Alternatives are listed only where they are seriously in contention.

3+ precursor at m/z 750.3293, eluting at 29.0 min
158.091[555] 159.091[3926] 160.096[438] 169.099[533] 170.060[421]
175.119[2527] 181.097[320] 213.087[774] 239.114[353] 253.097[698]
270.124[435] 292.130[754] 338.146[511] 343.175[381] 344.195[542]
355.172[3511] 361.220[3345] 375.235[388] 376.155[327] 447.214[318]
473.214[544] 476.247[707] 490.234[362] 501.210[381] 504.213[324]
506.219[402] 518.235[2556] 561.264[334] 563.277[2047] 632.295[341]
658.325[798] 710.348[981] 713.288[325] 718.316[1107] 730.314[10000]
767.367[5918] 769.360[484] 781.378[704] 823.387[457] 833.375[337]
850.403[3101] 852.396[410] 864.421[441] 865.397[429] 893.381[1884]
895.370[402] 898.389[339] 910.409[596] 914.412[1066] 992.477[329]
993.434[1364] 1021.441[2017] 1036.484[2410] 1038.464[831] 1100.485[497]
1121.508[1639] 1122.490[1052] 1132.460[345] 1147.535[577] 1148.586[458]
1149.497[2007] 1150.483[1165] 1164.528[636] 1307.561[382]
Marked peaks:
175.119 y1
361.220 y3
476.247 y4
563.277 y5
710.348 y6
767.367 y7
914.412 y8
1100.485 y9
355.172 b3
518.235 b4
730.314 b6
893.381 b7
1021.441 b8
1149.497 b9
158.091 y1-NH3
344.195 y3-NH3
850.403 y8-CH4SO
1036.484 y9-CH4SO
338.146 b3-NH3
501.210 b4-NH3
713.288 b6-NH3
1132.460 b9-NH3
1121.508 a9
213.087 internal-PD
292.130 internal-YQ
504.213 internal-PDYQ
159.091 W immonium
160.096 W immonium+i
Best match: (+26)-RGDYPDYQQWM(ox)GFSDSVR, fairly confident
Calculated mass: 2247.9644 Da; Backbone bonds with an ion: 13 of 17; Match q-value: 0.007; Precursor neutral mass: 2247.966 Da; Order not shown by the fragments: R1-D3, P5-D6, S16-V17

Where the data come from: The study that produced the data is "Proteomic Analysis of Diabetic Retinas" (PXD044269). The sample was taken from Mus musculus. Digest: trypsin. Note that the data were acquired on LTQ Orbitrap Velos with HCD fragmentation.